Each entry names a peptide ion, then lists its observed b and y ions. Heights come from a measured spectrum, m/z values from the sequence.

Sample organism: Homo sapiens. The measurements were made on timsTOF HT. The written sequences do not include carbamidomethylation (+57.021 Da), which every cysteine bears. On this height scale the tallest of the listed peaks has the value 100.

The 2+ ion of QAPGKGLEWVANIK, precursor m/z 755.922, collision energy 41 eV
297.1557 24 b3
374.2398 100 y3
445.2769 41 y4
544.3453 25 y5
730.4246 33 y6
781.4203 35 b8
859.4672 45 y7
967.4996 23 b9
972.5513 28 y8
1029.5728 63 y9
1157.6677 43 y10
1214.6892 30 y11
1311.7419 22 y12

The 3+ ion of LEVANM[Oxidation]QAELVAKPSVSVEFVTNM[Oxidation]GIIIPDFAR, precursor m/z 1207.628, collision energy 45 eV
393.2245 61 y3
527.2824 45 b5
605.3042 58 y5
682.3556 77 y12²⁺
718.3882 61 y6
831.4723 100 y7
1001.5778 34 y9
1002.4561 30 b9
1104.5721 69 y20²⁺
1129.5905 35 b21²⁺
1180.1144 51 b22²⁺
1204.1382 68 y22²⁺
1214.6085 51 b11
1262.6561 34 y11
1395.7063 65 b26²⁺
1474.2836 39 y27²⁺
1508.7903 56 b28²⁺

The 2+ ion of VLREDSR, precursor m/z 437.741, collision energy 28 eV
262.1510 86 y2
369.2609 19 b3
377.1779 22 y3
498.3035 19 b4
506.2205 34 y4
613.3304 100 b5
700.3624 18 b6

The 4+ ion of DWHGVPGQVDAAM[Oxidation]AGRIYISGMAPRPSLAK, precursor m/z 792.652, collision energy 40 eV
439.1725 22 b3
496.1939 51 b4
546.2489 46 b10²⁺
557.8055 47 y11²⁺
581.7675 46 b11²⁺
595.2623 100 b5
692.3151 38 b6
749.3365 23 b7
768.4727 25 y7
839.5098 35 y8
858.9825 33 y16²⁺
877.3951 40 b8
894.5011 42 y17²⁺
970.5502 21 y9
976.4636 38 b9
1003.5374 42 y19²⁺
1027.5717 42 y10
1039.0559 31 y20²⁺
1091.4905 44 b10
1096.5693 49 y21²⁺
1114.6038 45 y11
1146.1035 33 y22²⁺
1165.0463 42 b22²⁺
1233.5647 35 b12
1238.6436 64 y24²⁺

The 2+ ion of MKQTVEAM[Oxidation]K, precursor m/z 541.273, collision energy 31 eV
388.2013 29 b3
489.2490 19 b4
494.2279 36 y4
694.3440 18 y6
788.3971 18 b7
822.4026 100 y7
950.4976 23 y8

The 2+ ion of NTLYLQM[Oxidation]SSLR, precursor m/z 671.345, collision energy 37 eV
329.1819 45 b3
462.2671 100 y4
492.2453 79 b4
609.3025 88 y5
733.3879 80 b6
737.3610 45 y6
850.4451 44 y7
1013.5084 36 y8
1126.5925 47 y9

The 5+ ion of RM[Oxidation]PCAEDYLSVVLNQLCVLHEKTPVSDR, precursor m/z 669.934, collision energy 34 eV
281.1172 32 b4²⁺
290.1459 34 y2
304.1438 92 b2
316.6358 47 b5²⁺
381.1571 19 b6²⁺
401.1966 12 b3
438.6706 46 b7²⁺
520.2022 25 b8²⁺
561.2272 61 b4
576.7443 11 b9²⁺
620.2603 50 b10²⁺
632.2643 52 b5
720.8668 38 y12²⁺
761.3069 46 b6
777.4089 30 y13²⁺
841.4382 27 y14²⁺
876.3339 100 b7
898.4596 28 y15²⁺
931.4843 17 y8
955.0016 39 y16²⁺
1004.5358 32 y17²⁺
1039.3972 40 b8
1054.0701 32 y18²⁺
1097.5861 33 y19²⁺
1152.4812 16 b9
1154.1281 30 y20²⁺
1553.8104 20 y13

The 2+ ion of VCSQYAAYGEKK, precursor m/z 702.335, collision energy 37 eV
260.1064 56 b2
638.2603 56 b5
695.3723 29 y6
766.4094 100 y7
929.4727 53 y8
1057.5312 44 y9
1144.5634 33 y10

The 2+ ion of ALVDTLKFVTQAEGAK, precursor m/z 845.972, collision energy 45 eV
275.1714 41 y3
284.1969 35 b3
399.2238 51 b4
404.2140 60 y4
475.2511 54 y5
500.2715 76 b5
603.3097 33 y6
613.3555 43 b6
704.3574 41 y7
803.4258 33 y8
888.5189 26 b8
950.4942 100 y9
1078.5891 38 y10
1191.6732 26 y11
1216.6936 33 b11
1292.7208 23 y12
1407.7478 22 y13

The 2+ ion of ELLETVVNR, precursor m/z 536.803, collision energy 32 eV
243.1339 51 b2
388.2303 24 y3
485.2606 22 b4
487.2987 14 y4
586.3083 21 b5
588.3464 100 y5
717.3890 96 y6
830.4730 45 y7